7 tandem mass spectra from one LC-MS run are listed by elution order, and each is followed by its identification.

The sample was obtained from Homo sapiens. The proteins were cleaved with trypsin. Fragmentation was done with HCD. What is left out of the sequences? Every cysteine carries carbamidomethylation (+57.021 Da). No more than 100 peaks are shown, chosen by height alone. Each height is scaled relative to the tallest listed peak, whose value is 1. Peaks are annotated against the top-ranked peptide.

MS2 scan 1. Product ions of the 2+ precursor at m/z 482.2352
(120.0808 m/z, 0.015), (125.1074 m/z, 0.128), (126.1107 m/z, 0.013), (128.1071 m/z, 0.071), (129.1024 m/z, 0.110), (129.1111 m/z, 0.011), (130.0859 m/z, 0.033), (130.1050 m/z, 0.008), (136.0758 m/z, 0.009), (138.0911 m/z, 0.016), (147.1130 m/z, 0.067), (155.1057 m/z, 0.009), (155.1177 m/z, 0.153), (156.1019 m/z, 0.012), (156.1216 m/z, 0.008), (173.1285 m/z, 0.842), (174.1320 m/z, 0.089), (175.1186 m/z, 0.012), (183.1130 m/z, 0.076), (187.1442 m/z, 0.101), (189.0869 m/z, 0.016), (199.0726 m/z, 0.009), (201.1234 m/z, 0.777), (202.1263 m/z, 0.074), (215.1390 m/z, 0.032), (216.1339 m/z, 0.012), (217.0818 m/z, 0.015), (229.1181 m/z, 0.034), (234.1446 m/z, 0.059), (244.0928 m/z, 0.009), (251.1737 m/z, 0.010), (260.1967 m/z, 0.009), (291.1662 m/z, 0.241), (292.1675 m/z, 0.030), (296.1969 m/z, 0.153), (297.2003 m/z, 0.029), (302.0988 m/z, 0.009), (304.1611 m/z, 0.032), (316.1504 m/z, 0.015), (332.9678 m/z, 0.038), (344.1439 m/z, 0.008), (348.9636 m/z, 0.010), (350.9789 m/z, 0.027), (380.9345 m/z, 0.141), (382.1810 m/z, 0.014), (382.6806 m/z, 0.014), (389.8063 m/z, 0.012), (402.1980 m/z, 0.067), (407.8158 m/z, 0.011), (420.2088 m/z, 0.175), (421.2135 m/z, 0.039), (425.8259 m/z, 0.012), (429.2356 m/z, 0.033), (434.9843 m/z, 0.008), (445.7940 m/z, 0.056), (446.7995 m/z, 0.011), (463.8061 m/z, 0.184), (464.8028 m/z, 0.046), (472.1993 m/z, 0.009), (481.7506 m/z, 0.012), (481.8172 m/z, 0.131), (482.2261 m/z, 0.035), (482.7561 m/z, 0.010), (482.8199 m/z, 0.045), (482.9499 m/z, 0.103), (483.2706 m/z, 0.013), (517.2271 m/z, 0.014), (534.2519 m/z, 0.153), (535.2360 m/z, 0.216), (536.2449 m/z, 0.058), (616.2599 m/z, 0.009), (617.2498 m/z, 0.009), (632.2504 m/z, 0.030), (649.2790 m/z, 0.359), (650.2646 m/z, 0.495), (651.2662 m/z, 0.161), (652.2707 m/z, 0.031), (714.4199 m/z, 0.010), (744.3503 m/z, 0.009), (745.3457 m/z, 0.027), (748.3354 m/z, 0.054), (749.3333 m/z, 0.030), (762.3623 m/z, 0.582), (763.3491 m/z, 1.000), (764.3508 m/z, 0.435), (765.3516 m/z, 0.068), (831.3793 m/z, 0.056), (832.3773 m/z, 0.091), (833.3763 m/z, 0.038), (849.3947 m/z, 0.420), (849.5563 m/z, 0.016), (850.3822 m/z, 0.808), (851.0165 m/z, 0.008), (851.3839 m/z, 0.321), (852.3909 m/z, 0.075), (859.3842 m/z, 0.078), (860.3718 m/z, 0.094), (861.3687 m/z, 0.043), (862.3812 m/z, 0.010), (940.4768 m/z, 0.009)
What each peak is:
129.1024 → y1-H2O+
130.0859 → y1-NH3+
130.1050 → y1-H2O+ M+1
147.1130 → y1+
173.1285 → a2+
174.1320 → a2+ M+1
183.1130 → b2-H2O+
201.1234 → b2+
202.1263 → b2+ M+1
216.1339 → y2-H2O+
229.1181 → internal-LD
234.1446 → y2+
291.1662 → y3+
292.1675 → y3+ M+1
296.1969 → b3-H2O+
297.2003 → b3-H2O+ M+1
302.0988 → internal-N[+0.9840]EG
316.1504 → internal-SLD
344.1439 → internal-LDN[+0.9840]
382.1810 → y7++
382.6806 → y7++ M+1
402.1980 → y4-H2O+
420.2088 → y4+
421.2135 → y4+ M+1
429.2356 → b4+
517.2271 → y5-H2O+
535.2360 → y5+
632.2504 → y6-H2O+
650.2646 → y6+
651.2662 → y6+ M+1
652.2707 → y6+ M+2
745.3457 → y7-H2O+
763.3491 → y7+
764.3508 → y7+ M+1
765.3516 → y7+ M+2
832.3773 → y8-H2O+
833.3763 → y8-H2O+ M+1
850.3822 → y8+
851.3839 → y8+ M+1
852.3909 → y8+ M+2
Peptide: LSLDN[+0.9840]EGSK
Match probability: 99%

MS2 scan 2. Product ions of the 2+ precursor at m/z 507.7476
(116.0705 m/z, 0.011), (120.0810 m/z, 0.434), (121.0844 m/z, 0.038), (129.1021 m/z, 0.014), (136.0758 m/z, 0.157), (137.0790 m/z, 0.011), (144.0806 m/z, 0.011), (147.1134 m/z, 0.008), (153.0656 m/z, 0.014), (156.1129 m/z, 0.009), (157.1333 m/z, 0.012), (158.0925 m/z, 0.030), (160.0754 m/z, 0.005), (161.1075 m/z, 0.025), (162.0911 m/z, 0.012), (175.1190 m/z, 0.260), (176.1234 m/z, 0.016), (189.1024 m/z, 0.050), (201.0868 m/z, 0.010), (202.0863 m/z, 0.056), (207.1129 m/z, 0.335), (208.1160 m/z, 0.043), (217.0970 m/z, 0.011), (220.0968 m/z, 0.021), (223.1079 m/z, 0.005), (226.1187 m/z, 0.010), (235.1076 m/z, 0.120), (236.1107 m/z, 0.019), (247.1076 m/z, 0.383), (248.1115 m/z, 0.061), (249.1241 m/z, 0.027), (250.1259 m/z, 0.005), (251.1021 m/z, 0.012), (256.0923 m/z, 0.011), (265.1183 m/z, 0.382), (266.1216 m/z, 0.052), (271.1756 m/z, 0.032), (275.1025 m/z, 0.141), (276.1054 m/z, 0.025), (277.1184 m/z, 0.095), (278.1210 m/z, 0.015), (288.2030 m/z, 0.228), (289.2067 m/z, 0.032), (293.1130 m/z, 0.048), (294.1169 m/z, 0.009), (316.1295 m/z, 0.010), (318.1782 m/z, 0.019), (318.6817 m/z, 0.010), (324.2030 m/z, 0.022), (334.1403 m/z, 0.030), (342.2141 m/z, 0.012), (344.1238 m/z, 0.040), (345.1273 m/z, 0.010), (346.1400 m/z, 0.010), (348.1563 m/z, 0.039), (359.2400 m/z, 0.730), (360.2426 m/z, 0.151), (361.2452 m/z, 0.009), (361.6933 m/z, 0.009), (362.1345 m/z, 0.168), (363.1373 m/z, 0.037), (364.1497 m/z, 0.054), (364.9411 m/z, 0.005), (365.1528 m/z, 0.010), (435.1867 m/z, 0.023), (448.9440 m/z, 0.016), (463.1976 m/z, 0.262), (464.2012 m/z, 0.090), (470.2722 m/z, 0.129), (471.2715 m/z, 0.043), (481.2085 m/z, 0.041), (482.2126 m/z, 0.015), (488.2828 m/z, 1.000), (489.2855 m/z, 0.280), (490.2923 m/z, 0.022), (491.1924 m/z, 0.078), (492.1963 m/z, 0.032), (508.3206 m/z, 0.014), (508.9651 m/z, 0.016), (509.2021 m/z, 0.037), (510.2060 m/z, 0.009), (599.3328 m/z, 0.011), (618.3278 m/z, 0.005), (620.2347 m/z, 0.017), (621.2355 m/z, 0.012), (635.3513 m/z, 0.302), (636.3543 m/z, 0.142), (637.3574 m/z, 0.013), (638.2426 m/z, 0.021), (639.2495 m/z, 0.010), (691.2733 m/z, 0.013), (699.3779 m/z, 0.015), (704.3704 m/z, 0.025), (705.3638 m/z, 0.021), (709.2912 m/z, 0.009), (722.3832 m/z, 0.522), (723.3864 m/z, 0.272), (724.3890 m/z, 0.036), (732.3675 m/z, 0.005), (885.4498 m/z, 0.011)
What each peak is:
120.0810 → Imm-F
121.0844 → Imm-F M+1
136.0758 → Imm-Y
137.0790 → Imm-Y M+1
158.0925 → y1-NH3+
175.1190 → y1+
176.1234 → y1+ M+1
201.0868 → internal-EA
207.1129 → internal-SF-CO
208.1160 → internal-SF-CO M+1
217.0970 → internal-SF-H2O
223.1079 → internal-YS-CO
235.1076 → internal-SF
236.1107 → internal-SF M+1
249.1241 → internal-FE-CO
250.1259 → internal-FE-CO M+1
251.1021 → internal-YS
265.1183 → a2+
266.1216 → a2+ M+1
271.1756 → y2-NH3+
275.1025 → b2-H2O+
276.1054 → b2-H2O+ M+1
277.1184 → internal-FE
278.1210 → internal-FE M+1
288.2030 → y2+
289.2067 → y2+ M+1
293.1130 → b2+
294.1169 → b2+ M+1
318.1782 → y5++
318.6817 → y5++ M+1
342.2141 → y3-NH3+
346.1400 → internal-SFE-H2O
348.1563 → internal-FEA
359.2400 → y3+
360.2426 → y3+ M+1
361.2452 → y3+ M+2
361.6933 → y6++
362.1345 → b3-H2O+
363.1373 → b3-H2O+ M+1
364.1497 → internal-SFE
365.1528 → internal-SFE M+1
435.1867 → internal-SFEA
470.2722 → y4-H2O+
471.2715 → y4-H2O+ M+1
488.2828 → y4+
489.2855 → y4+ M+1
490.2923 → y4+ M+2
618.3278 → y5-NH3+
635.3513 → y5+
636.3543 → y5+ M+1
637.3574 → y5+ M+2
638.2426 → b5-H2O+
639.2495 → b5-H2O+ M+1
704.3704 → y6-H2O+
705.3638 → y6-NH3+
722.3832 → y6+
723.3864 → y6+ M+1
724.3890 → y6+ M+2
885.4498 → y7+
Peptide: Q[+0.9840]YSFEALR
Match probability: 99%

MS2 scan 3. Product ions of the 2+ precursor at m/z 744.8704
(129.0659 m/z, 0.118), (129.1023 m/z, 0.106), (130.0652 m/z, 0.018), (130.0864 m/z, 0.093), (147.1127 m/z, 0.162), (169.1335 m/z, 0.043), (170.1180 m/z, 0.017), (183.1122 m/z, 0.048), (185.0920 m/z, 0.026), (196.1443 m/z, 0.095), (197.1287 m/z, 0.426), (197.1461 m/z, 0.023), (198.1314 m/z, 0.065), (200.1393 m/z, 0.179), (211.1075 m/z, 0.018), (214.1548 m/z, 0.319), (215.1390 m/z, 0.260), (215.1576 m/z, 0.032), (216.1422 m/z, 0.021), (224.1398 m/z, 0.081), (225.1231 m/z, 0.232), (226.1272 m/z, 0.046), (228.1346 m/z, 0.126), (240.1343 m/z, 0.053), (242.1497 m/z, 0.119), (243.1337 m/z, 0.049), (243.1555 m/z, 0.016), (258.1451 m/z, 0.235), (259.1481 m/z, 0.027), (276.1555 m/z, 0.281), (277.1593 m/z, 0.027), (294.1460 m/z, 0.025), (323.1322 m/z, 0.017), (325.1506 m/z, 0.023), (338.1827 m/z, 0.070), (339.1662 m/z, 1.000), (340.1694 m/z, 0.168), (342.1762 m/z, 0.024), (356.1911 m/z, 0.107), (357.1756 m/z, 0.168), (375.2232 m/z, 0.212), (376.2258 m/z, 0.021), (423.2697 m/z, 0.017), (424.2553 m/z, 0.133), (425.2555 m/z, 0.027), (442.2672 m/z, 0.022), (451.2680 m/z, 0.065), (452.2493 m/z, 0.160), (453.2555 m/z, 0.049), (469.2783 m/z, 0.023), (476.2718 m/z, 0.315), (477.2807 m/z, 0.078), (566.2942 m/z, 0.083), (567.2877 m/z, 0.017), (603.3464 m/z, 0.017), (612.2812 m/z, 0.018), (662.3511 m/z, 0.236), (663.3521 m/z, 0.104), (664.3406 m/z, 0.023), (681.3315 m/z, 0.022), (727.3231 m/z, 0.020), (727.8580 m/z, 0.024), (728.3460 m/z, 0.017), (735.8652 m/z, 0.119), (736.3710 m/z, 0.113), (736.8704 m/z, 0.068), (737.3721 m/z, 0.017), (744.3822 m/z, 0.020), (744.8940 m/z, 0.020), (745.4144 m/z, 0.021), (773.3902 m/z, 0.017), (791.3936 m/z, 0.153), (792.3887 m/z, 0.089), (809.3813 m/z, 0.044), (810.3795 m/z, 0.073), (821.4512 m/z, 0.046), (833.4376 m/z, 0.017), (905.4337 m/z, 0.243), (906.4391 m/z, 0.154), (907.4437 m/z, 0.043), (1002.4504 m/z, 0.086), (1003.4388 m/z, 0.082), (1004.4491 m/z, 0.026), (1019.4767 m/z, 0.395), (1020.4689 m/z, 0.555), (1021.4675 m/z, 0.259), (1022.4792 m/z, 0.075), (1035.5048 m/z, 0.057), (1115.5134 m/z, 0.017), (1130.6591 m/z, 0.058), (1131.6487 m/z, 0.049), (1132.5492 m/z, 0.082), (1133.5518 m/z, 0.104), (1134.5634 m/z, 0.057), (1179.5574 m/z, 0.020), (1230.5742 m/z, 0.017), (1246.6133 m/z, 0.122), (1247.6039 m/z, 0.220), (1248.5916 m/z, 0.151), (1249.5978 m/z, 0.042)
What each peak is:
129.1023 → y1-H2O+
130.0864 → y1-NH3+
147.1127 → y1+
200.1393 → internal-IN-CO
214.1548 → a2+
215.1576 → a2+ M+1
224.1398 → b2-H2O+
225.1231 → b2-NH3+
226.1272 → b2-NH3+ M+1
228.1346 → internal-IN
242.1497 → b2+
243.1555 → b2+ M+1
258.1451 → y2-H2O+
259.1481 → y2-H2O+ M+1
276.1555 → y2+
277.1593 → y2+ M+1
338.1827 → b3-H2O+
339.1662 → b3-NH3+
340.1694 → b3-NH3+ M+1
356.1911 → b3+
375.2232 → y3+
376.2258 → y3+ M+1
451.2680 → b4-H2O+
452.2493 → b4-NH3+
453.2555 → b4-NH3+ M+1
469.2783 → b4+
476.2718 → y4+
566.2942 → b5-H2O+
662.3511 → y5+
663.3521 → y5+ M+1
735.8652 → precursor-H2O++
736.3710 → precursor-H2O++ M+1
736.8704 → precursor-H2O++ M+2
737.3721 → precursor-H2O++ M+3
773.3902 → y6-H2O+
791.3936 → y6+
809.3813 → b7-H2O+
905.4337 → y7+
906.4391 → y7+ M+1
907.4437 → y7+ M+2
1002.4504 → y8-H2O+
1003.4388 → y8-NH3+
1004.4491 → y8-NH3+ M+1
1020.4689 → y8+
1021.4675 → y8+ M+1
1022.4792 → y8+ M+2
1133.5518 → y9+
1134.5634 → y9+ M+1
1230.5742 → y10-NH3+
1247.6039 → y10+
Peptide: QINLN[+0.9840]NEWTVEK
Match probability: 95%

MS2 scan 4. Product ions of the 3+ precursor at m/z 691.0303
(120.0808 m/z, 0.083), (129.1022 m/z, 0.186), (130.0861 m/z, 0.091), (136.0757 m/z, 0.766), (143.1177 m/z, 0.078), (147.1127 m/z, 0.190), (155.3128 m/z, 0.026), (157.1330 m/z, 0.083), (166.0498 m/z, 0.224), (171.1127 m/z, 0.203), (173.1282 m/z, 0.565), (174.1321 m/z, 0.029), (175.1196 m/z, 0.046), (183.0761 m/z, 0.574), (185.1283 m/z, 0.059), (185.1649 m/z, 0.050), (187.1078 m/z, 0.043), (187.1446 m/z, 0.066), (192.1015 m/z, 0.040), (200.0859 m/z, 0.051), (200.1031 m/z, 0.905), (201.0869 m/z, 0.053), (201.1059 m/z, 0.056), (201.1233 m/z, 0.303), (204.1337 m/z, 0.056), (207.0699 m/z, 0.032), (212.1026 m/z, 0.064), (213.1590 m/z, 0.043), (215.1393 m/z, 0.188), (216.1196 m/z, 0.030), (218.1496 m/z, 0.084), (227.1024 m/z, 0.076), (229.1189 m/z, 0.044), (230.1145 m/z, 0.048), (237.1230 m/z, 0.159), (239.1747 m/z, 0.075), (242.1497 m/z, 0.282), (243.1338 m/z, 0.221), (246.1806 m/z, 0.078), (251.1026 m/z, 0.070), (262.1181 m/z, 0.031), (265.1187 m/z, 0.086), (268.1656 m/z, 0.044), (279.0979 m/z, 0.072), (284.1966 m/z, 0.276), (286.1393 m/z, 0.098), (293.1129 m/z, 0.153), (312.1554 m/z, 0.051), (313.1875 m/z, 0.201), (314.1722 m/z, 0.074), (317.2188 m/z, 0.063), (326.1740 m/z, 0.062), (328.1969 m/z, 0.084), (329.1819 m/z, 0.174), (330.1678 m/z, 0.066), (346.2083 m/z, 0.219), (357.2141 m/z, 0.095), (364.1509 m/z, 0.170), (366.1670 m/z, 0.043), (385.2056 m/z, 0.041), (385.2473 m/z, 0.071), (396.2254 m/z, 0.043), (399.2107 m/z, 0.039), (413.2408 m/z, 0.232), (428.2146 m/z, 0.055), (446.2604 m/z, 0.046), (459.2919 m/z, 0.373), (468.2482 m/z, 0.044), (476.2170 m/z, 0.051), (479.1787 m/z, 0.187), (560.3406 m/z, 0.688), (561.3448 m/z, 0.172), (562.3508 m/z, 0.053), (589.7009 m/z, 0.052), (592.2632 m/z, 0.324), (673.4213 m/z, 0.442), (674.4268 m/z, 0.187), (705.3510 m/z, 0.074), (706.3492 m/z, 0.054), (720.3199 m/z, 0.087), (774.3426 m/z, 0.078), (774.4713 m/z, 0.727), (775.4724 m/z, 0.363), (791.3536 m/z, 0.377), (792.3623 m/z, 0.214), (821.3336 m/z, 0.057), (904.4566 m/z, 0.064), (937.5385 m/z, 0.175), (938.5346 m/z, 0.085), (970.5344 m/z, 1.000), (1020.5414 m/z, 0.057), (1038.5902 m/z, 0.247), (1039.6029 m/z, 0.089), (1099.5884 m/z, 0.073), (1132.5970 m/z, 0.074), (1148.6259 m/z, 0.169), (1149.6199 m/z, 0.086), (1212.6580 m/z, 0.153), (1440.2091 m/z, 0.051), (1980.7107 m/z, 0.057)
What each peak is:
129.1022 → y1-H2O+
130.0861 → y1-NH3+
136.0757 → Imm-Y
147.1127 → y1+
157.1330 → internal-AI-CO
183.0761 → b2-NH3+
185.1283 → internal-AI
187.1446 → internal-TL-CO
200.1031 → b2+
201.0869 → internal-EA
201.1059 → b2+ M+1
201.1233 → y2-NH3+
212.1026 → internal-QT-H2O
215.1393 → internal-TL
218.1496 → y2+
229.1189 → internal-LD
230.1145 → internal-QT
237.1230 → internal-TY-CO
242.1497 → internal-QL
251.1026 → internal-DY-CO
265.1187 → internal-TY
279.0979 → internal-DY
293.1129 → internal-YE
313.1875 → b3+
314.1722 → internal-EAI
328.1969 → y3-H2O+
329.1819 → y3-NH3+
346.2083 → y3+
364.1509 → internal-YEA
366.1670 → internal-TYT
428.2146 → b4+
459.2919 → y4+
479.1787 → internal-DYEA
560.3406 → y5+
561.3448 → y5+ M+1
562.3508 → y5+ M+2
673.4213 → y6+
674.4268 → y6+ M+1
720.3199 → b6+
774.4713 → y7+
775.4724 → y7+ M+1
791.3536 → b7+
792.3623 → b7+ M+1
937.5385 → y8+
938.5346 → y8+ M+1
1038.5902 → y9+
1148.6259 → y10-H2O+
1149.6199 → y10-H2O+ M+1
Peptide: AQLDYEAIQTYTLTIQAK selected as M+1
Match probability: 90%

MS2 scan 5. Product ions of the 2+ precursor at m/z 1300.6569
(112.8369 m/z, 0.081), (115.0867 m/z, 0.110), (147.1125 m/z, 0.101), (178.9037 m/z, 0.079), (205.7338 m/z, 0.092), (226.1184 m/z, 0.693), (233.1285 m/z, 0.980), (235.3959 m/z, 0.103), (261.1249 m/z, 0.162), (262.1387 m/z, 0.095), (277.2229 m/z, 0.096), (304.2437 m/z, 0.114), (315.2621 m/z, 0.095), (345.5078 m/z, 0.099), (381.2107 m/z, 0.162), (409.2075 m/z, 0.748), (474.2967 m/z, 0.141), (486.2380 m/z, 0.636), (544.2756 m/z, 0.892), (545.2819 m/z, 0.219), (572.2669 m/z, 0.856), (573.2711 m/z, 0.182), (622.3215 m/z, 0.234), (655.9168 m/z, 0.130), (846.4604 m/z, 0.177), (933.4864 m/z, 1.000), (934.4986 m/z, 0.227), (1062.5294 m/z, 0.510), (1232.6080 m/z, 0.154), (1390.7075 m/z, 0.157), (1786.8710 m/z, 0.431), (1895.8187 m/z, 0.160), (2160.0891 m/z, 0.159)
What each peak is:
147.1125 → y1+
226.1184 → internal-PQ
233.1285 → internal-PY-CO
261.1249 → internal-PY
262.1387 → y2+
409.2075 → b4-NH3+
474.2967 → y4+
572.2669 → b5-NH3+
573.2711 → b5-NH3+ M+1
622.3215 → internal-PQPGLE
846.4604 → y8+
933.4864 → y9+
1062.5294 → y10+
1390.7075 → y14+
Peptide: QSLPYPQPGLESAGIESPTSSVLDK
Match probability: 90%

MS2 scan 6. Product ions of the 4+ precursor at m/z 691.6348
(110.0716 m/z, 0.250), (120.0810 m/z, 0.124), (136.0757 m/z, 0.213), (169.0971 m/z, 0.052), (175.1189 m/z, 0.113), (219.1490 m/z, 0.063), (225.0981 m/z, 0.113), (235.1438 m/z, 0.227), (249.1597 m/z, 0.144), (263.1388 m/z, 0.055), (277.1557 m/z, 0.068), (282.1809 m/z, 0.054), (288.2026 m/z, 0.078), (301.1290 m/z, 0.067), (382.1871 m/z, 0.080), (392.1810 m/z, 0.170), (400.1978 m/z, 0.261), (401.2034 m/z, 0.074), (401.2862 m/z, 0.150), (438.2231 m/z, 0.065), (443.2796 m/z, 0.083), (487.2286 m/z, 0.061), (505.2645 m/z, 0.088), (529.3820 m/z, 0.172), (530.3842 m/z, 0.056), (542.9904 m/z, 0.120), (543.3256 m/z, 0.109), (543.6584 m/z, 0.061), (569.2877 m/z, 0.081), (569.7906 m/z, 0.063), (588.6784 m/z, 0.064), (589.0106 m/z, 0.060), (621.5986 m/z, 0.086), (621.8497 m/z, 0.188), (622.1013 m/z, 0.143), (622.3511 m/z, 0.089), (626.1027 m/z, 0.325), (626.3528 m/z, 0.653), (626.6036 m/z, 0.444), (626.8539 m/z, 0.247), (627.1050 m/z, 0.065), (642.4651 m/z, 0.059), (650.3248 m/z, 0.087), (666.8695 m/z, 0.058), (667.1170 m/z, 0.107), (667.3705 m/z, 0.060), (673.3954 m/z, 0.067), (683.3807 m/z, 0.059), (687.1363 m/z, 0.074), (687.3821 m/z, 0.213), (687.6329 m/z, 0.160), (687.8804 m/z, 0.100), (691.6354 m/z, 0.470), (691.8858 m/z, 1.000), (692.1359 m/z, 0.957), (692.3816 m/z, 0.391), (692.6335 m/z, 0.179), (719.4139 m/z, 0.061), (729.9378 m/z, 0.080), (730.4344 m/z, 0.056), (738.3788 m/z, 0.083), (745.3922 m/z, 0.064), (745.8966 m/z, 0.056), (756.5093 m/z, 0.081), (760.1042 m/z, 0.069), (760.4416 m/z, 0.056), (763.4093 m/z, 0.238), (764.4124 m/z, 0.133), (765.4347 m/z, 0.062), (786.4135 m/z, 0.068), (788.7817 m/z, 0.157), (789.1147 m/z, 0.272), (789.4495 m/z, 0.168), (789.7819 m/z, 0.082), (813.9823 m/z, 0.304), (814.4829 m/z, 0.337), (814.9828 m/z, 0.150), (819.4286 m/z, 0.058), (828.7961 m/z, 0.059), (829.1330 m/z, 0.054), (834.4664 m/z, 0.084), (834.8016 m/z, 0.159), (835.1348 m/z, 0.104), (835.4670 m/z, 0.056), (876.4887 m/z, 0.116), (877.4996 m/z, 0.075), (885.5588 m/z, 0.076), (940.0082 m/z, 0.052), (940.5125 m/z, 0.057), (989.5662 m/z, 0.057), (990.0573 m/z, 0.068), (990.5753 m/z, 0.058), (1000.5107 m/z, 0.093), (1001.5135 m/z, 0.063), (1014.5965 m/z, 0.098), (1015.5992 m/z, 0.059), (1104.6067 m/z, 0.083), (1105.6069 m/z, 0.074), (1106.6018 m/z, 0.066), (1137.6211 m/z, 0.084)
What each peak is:
110.0716 → Imm-H
120.0810 → Imm-F
136.0757 → Imm-Y
169.0971 → internal-PA
175.1189 → y1+
225.0981 → internal-HS
235.1438 → a2+
263.1388 → b2+
282.1809 → internal-PAL
288.2026 → y2+
301.1290 → internal-YH
382.1871 → b3-H2O+
400.1978 → b3+
401.2034 → b3+ M+1
401.2862 → y3+
443.2796 → y7++
487.2286 → b4+
529.3820 → y4+
530.3842 → y4+ M+1
542.9904 → y14+++
543.3256 → y14+++ M+1
543.6584 → y14+++ M+2
569.2877 → b10++
569.7906 → b10++ M+1
588.6784 → y15+++
589.0106 → y15+++ M+1
626.1027 → y22++++
626.3528 → y22++++ M+1
626.6036 → y22++++ M+2
626.8539 → y22++++ M+3
642.4651 → y5+
666.8695 → y23++++
667.1170 → y23++++ M+1
667.3705 → y23++++ M+2
673.3954 → y11++
687.1363 → precursor-H2O++++
687.3821 → precursor-NH3++++
687.6329 → precursor-NH3++++ M+1
687.8804 → precursor-NH3++++ M+2
691.6354 → precursor++++
691.8858 → precursor++++ M+1
692.1359 → precursor++++ M+2
692.3816 → precursor++++ M+3
729.9378 → y12++
730.4344 → y12++ M+1
745.3922 → b14++
745.8966 → b14++ M+1
756.5093 → y6+
786.4135 → b7+
788.7817 → y21+++
789.1147 → y21+++ M+1
789.4495 → y21+++ M+2
789.7819 → y21+++ M+3
813.9823 → y14++
814.4829 → y14++ M+1
814.9828 → y14++ M+2
834.4664 → y22+++
834.8016 → y22+++ M+1
835.1348 → y22+++ M+2
835.4670 → y22+++ M+3
885.5588 → y7+
989.5662 → y17++
1000.5107 → b9+
1001.5135 → b9+ M+1
1014.5965 → y8+
1015.5992 → y8+ M+1
Peptide: VYHSSLVVDHPALAFLEENLKILR
Match probability: 99%

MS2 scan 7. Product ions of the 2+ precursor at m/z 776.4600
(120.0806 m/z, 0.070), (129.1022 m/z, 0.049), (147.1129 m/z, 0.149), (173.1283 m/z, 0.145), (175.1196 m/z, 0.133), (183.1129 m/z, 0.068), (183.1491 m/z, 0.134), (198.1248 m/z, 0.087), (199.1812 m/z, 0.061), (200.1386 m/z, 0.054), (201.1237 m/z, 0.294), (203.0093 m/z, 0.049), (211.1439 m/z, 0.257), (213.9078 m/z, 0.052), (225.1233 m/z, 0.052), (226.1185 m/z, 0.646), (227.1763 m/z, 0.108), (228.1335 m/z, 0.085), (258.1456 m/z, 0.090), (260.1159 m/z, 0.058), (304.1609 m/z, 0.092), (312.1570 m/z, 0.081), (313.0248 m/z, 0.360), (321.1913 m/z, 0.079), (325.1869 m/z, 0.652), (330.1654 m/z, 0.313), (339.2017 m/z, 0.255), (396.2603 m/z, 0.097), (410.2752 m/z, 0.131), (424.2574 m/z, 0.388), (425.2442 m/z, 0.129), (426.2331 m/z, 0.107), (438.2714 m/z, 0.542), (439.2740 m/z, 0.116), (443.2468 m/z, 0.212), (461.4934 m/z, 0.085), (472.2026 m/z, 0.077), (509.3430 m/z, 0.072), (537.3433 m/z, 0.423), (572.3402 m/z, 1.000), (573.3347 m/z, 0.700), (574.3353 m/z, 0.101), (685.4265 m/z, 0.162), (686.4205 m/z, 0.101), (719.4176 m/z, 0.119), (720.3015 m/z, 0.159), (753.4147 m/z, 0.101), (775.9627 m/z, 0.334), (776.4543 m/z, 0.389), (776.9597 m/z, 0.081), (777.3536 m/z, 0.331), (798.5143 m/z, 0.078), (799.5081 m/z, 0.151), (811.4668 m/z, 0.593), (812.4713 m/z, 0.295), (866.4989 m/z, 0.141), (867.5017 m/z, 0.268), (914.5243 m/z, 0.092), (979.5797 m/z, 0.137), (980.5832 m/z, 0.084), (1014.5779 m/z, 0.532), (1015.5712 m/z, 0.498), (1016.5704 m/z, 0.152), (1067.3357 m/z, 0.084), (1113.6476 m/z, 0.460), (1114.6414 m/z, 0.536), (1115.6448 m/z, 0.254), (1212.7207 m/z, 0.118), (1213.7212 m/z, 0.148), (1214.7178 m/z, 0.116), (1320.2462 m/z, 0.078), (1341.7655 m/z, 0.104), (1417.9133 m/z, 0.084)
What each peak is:
129.1022 → y1-H2O+
147.1129 → y1+
183.1491 → a2+
211.1439 → b2+
258.1456 → y2-NH3+
312.1570 → internal-TDL-H2O
321.1913 → b3-H2O+
325.1869 → internal-PQV
330.1654 → internal-TDL
339.2017 → b3+
410.2752 → a4+
424.2574 → internal-PQVV
426.2331 → internal-PSLQ
438.2714 → b4+
439.2740 → b4+ M+1
443.2468 → internal-TDLL
509.3430 → a5+
537.3433 → b5+
572.3402 → y5+
685.4265 → y6+
719.4176 → y13++
753.4147 → b7+
775.9627 → precursor++
798.5143 → y7+
866.4989 → b8+
867.5017 → b8+ M+1
979.5797 → b9+
980.5832 → b9+ M+1
1014.5779 → y9+
1113.6476 → y10+
1114.6414 → y10+ M+1
1115.6448 → y10+ M+2
1212.7207 → y11+
1213.7212 → y11+ M+1
1214.7178 → y11+ M+2
Peptide: IPQVVTDLLPSLQK selected as M+1
Match probability: 90%